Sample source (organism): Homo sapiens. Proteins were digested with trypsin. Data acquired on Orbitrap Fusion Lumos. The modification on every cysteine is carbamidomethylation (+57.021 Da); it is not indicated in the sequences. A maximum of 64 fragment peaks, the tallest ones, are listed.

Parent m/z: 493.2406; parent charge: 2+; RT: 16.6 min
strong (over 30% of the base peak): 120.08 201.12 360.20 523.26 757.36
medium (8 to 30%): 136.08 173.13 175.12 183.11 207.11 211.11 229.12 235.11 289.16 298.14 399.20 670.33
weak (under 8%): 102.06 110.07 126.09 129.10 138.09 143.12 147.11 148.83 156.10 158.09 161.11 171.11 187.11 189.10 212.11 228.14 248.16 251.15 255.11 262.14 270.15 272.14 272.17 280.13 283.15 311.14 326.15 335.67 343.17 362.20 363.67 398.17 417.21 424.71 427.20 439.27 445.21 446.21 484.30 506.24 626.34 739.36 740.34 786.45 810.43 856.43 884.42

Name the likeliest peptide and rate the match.
EVSFYANR [99%]

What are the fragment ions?
y1 at 175.12 | y2 at 289.16 | y3 at 360.20 | y4 at 523.26 | y4(2+) at 262.14 | y5 at 670.33 | y5(2+) at 335.67 | y6 at 757.36 | y7 at 856.43 | b2 at 229.12 | y1-NH3 at 158.09 | y2-NH3 at 272.14 | y3-NH3 at 343.17 | y4-NH3 at 506.24 | y6-H2O at 739.36 | y6-NH3 at 740.34 | b2-H2O at 211.11 | b3-H2O at 298.14 | b4-H2O at 445.21 | a1 at 102.06 | a2 at 201.12 | internal VS at 187.11 | internal SF-CO at 207.11 | internal SF at 235.11 | internal FY-CO at 283.15 | internal FY at 311.14 | internal SFY at 398.17 | Imm-F at 120.08 | Imm-Y at 136.08

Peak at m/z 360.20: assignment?
You are looking at y3 at m/z 360.20, which corresponds to the last 3 residues (ANR), charge 1+.

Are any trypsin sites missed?
Zero.